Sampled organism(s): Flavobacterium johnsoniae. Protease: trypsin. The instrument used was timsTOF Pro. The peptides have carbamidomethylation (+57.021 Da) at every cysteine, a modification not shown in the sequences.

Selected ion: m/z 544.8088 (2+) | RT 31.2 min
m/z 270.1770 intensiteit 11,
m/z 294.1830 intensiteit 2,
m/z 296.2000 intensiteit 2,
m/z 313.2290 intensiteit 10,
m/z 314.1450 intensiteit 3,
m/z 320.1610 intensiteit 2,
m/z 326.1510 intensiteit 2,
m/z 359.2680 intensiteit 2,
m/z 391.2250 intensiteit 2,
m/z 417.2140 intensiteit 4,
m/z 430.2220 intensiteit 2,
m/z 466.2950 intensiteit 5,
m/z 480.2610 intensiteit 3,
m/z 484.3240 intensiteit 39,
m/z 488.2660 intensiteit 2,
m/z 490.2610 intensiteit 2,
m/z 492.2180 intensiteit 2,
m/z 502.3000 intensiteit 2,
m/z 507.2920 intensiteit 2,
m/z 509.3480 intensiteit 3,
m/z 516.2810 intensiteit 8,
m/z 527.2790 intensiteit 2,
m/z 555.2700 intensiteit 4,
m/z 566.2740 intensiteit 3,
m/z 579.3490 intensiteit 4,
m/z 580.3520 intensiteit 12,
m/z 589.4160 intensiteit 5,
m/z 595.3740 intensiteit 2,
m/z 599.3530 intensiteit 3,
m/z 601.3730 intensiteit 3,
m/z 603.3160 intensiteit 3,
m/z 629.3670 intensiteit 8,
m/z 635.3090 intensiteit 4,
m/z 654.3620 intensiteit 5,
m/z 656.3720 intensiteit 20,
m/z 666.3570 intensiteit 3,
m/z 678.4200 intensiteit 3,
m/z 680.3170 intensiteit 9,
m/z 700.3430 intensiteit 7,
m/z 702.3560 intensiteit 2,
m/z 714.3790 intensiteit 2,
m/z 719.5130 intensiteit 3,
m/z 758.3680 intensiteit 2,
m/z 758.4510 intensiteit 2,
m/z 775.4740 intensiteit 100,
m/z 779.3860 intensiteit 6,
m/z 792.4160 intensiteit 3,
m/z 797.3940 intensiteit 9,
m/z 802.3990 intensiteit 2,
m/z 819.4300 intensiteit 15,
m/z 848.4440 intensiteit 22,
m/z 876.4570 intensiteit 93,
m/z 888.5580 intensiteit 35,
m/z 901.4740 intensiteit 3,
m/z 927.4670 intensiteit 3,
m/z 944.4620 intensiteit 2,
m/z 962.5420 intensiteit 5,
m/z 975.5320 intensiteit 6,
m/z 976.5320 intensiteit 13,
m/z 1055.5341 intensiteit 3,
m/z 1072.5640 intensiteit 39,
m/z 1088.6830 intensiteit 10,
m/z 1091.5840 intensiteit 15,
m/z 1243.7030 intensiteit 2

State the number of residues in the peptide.
Residue count: 10.

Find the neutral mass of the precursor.
Multiplying (m/z − 1.00728) by 2 gives a neutral mass of 1087.603 Da.

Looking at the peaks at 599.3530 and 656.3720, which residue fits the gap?
The gap comes to 57.0190. The residue that fits is glycine (G), residue mass 57.0215.

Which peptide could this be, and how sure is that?
IVGYGDPVLR (confidence 99%)

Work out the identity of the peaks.
b_3+ 270.1770, int VGY 320.1610, y_8-NH3++ 430.2220, y_4+ 484.3240, y_9++ 488.2660, b_5+ 490.2610, y_5+ 599.3530, y_6+ 656.3720, b_7+ 702.3560, y_7-NH3+ 802.3990, y_7+ 819.4300, y_8+ 876.4570, y_9+ 975.5320